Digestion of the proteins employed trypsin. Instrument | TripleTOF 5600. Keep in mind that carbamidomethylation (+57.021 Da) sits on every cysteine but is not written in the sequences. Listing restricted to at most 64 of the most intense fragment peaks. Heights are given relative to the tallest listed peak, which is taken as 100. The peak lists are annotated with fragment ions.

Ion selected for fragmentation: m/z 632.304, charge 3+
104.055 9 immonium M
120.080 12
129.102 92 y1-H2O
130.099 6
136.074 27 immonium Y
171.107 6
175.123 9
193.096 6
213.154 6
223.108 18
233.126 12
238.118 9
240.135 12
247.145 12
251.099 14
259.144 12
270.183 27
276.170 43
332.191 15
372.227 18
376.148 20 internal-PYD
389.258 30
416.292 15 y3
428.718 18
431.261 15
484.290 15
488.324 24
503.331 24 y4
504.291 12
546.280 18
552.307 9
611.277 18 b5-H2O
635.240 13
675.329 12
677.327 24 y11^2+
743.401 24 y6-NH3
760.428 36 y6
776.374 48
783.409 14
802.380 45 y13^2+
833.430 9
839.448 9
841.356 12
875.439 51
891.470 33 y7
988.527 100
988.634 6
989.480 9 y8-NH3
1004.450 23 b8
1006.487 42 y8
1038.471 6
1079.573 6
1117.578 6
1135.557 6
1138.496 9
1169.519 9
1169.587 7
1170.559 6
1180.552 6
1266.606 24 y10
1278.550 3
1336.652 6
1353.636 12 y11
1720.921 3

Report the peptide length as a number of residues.
Residues: 15.

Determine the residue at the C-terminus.
K, that is, lysine.

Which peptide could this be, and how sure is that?
YKSYSPYDMQESIRK (firm)

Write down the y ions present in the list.
y3, y4, y6, y7, y8, y10, y11 and y13.